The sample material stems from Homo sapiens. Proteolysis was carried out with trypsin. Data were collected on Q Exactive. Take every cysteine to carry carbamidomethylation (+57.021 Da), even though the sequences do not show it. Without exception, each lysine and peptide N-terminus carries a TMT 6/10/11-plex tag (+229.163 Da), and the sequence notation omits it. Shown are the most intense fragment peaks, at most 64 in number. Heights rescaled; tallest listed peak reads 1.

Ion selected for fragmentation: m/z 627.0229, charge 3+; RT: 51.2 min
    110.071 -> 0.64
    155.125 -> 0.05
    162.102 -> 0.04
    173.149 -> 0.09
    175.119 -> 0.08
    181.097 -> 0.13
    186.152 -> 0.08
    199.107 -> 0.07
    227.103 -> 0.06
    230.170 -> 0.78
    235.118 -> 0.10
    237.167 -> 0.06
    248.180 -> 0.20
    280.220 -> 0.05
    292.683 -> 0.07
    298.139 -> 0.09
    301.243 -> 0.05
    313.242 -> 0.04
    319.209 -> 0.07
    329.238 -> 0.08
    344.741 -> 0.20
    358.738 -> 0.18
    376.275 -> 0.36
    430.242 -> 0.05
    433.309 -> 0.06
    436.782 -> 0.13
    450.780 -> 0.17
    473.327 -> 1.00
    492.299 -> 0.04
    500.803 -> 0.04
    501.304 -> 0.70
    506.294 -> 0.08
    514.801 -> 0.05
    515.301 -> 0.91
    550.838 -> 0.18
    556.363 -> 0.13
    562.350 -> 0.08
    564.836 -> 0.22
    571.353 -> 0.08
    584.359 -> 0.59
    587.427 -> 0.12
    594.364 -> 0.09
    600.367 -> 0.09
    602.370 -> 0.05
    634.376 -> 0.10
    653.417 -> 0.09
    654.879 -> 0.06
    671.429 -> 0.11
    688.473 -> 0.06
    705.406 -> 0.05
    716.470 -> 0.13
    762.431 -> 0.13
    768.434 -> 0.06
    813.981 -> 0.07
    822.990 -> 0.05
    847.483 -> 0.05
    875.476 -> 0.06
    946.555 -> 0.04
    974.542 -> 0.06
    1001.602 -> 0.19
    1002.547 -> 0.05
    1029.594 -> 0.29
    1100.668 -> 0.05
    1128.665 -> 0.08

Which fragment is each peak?
376.275 y(1), 473.327 y(2), 237.167 y(2)++, 587.427 b(1), 716.470 b(2), 358.738 b(2)++, 450.780 b(4)++, 1029.594 b(5), 515.301 b(5)++, 1128.665 b(6), 564.836 b(6)++, 556.363 y(3)-H3PO4, 653.417 y(4)-H3PO4, 506.294 b(5)-H2O++, 654.879 b(8)-H3PO4++, 688.473 a(2), 1001.602 a(5), 1100.668 a(6), 594.364 parent-H3PO4+++, 230.170 tag ion

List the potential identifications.
KEPSEVPT[+79.9663]PK
Match probability: 0.99

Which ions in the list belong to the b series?
b1, b2, b4, b5 and b6.

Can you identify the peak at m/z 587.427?
m/z 587.427: b(1), the first residue (K), charge 1+.

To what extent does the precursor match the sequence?
Error in ppm: -0.2 (calculated m/z 627.0230).